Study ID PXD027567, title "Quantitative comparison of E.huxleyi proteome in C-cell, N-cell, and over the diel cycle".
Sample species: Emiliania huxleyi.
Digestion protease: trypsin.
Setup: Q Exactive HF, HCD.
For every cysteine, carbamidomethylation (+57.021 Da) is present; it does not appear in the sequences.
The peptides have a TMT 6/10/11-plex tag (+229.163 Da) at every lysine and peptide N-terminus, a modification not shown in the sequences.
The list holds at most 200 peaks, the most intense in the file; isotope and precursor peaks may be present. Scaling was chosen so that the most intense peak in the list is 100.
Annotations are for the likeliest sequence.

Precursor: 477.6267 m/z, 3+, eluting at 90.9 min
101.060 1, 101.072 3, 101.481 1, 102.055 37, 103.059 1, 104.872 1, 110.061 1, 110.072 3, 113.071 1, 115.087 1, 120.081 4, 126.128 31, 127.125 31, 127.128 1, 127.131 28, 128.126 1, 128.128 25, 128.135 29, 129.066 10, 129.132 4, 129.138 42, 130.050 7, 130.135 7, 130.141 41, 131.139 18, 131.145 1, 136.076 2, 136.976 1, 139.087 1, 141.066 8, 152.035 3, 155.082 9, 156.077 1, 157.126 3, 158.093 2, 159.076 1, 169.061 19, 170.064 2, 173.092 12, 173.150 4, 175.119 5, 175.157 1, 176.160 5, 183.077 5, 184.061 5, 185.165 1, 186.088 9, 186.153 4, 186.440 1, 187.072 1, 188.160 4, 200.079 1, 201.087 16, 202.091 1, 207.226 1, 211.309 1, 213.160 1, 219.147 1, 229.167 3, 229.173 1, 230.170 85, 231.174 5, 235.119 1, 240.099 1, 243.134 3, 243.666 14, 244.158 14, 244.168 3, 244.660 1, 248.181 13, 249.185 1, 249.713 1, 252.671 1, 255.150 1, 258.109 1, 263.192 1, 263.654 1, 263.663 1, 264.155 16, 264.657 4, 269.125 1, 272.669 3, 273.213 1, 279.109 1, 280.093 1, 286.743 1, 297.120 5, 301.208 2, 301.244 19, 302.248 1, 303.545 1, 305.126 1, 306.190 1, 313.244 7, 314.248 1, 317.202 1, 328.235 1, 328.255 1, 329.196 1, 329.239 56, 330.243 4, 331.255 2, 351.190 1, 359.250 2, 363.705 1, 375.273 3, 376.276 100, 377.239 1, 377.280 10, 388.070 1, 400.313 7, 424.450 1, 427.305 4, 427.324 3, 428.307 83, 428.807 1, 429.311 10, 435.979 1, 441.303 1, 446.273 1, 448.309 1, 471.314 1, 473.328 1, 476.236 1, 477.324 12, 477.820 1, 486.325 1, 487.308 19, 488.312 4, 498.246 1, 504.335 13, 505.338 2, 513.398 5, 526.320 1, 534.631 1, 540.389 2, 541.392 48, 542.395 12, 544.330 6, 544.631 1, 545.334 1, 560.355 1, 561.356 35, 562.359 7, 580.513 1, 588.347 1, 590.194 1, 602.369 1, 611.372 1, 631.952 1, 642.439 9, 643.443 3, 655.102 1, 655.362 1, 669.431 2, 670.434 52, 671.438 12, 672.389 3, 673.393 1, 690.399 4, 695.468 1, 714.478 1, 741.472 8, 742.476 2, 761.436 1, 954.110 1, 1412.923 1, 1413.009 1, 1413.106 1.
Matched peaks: y1 at 376.276 | y2 at 504.335 | y2^2+ at 252.671 | y3 at 561.356 | y4 at 690.399 | y5 at 761.436 | b1 at 329.239 | b2 at 428.307 | b3 at 541.392 | b4 at 670.434 | b5 at 741.472 | y1-NH3 at 359.250 | y2-H2O at 486.325 | y2-NH3 at 487.308 | y2-NH3^2+ at 244.158 | y3-NH3 at 544.330 | y3-NH3^2+ at 272.669 | y4-H2O at 672.389 | a1 at 301.244 | a2 at 400.313 | a3 at 513.398 | a4 at 642.439 | int. GQ-CO at 158.093 | int. EG-CO at 159.076 | int. EG-H2O at 169.061 | int. EA-CO at 173.092 | int. EA-H2O at 183.077 | int. VL-CO at 185.165 | int. GQ at 186.088 | int. EG at 187.072 | int. EA at 201.087 | int. VL at 213.160 | int. AEG-H2O at 240.099 | int. LE at 243.134 | int. AEG at 258.109 | immonium Q at 101.072 | immonium E at 102.055 | intact tag at 230.170 | tag reporter at 126.128 | tag reporter at 127.125 | tag reporter at 127.128 | tag reporter at 127.131 | tag reporter at 128.126 | tag reporter at 128.128 | tag reporter at 128.135 | tag reporter at 129.132 | tag reporter at 129.138 | tag reporter at 130.135 | tag reporter at 130.141 | tag reporter at 131.139 | tag reporter at 131.145 | immonium E isotope at 103.059 | int. EG-H2O isotope at 170.064 | int. EA isotope at 202.091 | intact tag isotope at 231.174 | y2-NH3^2+ isotope at 244.660 | a1 isotope at 302.248 | b1 isotope at 330.243 | y1 isotope at 377.280 | b2 isotope at 429.311 | y2-NH3 isotope at 488.312 | y2 isotope at 505.338 | b3 isotope at 542.395 | y3-NH3 isotope at 545.334 | y3 isotope at 562.359 | a4 isotope at 643.443 | b4 isotope at 671.438 | y4-H2O isotope at 673.393 | b5 isotope at 742.476
Call: VVLEAEGQK
Probability correct: 99%
Modifications: only the fixed ones; Explained intensity: 82%; Order not fixed by the main ion series: none